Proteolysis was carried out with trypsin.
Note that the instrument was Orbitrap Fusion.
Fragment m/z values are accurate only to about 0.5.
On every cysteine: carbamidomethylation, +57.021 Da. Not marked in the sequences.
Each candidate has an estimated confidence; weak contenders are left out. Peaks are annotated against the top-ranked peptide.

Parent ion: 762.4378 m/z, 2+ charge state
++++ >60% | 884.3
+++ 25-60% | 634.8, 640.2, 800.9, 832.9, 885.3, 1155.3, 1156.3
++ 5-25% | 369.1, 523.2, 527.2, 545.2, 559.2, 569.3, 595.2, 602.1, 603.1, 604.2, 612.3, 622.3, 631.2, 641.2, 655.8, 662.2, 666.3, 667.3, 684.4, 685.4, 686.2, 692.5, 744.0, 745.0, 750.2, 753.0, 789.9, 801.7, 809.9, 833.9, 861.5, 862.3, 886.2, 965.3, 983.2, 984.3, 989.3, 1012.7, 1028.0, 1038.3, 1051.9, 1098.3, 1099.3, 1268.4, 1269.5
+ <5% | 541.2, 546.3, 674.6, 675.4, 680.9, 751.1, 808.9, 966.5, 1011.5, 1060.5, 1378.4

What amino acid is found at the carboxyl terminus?
Lysine (K).

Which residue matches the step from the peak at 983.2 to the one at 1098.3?
It works out to 115.1, which fits aspartate (D) (residue mass 115.0).

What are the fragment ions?
y5 = 559.2, y8 +PDI = 884.3, y9 +V = 983.2, y10 +D = 1098.3, y11 +G = 1155.3, y12 +I = 1268.4, y12++ = 634.8, y13++ +V = 684.4, b4 = 369.1, b7 +GDV = 640.2, b6-H2O = 523.2, b7-H2O = 622.3, b11-H2O = 1060.5, b7 M+1 = 641.2, y8 M+1 = 885.3, y9 M+1 = 984.3, y10 M+1 = 1099.3, y11 M+1 = 1156.3, y12 M+1 = 1269.5

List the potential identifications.
GVVIGDVPDILEGLK (high)